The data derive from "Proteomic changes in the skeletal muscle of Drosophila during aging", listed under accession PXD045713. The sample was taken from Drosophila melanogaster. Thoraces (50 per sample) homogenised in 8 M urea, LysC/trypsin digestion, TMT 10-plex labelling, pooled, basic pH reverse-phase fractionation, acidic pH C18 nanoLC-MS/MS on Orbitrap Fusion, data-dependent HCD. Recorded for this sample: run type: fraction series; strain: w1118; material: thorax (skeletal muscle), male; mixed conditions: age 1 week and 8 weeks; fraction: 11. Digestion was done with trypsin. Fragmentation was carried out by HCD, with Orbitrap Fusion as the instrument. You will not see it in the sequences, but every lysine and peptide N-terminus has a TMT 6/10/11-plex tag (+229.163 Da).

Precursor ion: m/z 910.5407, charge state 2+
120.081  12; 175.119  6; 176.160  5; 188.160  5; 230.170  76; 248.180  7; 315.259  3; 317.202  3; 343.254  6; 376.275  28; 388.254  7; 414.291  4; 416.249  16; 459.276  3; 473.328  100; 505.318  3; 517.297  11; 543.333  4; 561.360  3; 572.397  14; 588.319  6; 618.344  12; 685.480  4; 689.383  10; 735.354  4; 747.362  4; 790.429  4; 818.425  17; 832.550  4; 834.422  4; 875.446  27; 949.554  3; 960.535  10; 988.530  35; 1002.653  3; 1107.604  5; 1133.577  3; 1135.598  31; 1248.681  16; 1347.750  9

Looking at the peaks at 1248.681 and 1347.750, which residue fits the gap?
Gap of 99.069 observed, consistent with residue mass 99.068 for valine (V).

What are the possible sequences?
1. WTTAEGLFIVPK (almost certain)

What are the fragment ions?
F immonium (120.081), cleaved tag (230.170), y1 (376.275), a1 (388.254), b1 (416.249), y2 (473.328), b2 (517.297), y3 (572.397), b3 (618.344), y4 (685.480), b4 (689.383), a5 (790.429), b5 (818.425), y5 (832.550), b6 (875.446), a7 (960.535), b7 (988.530), y7 (1002.653), a8 (1107.604), b8 (1135.598), b9 (1248.681), b10 (1347.750)

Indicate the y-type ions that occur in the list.
y1, y2, y3, y4, y5 and y7.